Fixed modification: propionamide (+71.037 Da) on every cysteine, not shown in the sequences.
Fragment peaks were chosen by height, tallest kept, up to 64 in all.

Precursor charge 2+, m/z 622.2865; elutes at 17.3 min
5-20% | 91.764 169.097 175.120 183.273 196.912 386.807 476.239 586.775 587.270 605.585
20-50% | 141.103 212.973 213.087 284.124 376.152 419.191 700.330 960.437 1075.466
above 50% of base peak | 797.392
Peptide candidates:
* APDYPTEGTHR - high, 99%
Modified residues: none; Monoisotopic mass: 1242.5629 Da; Share of listed intensity explained: 66%; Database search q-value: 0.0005; Protein match: NIF3-like protein 1 (NIF3L1, Q05B89); Organism: Bos taurus
Peak annotations:
m/z 141.103: a2
m/z 169.097: b2
m/z 175.120: y1
m/z 213.087: internal PD
m/z 284.124: b3
m/z 376.152: internal PDY
m/z 586.775: y10^2
m/z 700.330: y6
m/z 797.392: y7
m/z 960.437: y8
m/z 1075.466: y9

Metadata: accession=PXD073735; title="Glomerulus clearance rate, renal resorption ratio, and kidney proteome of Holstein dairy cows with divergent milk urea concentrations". Sample origin: Bos taurus. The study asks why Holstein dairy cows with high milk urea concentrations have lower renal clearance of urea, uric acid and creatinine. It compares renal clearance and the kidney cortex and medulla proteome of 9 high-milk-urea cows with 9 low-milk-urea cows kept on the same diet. The peptides result from digestion with trypsin. The instrument in this experiment was Q Exactive HF.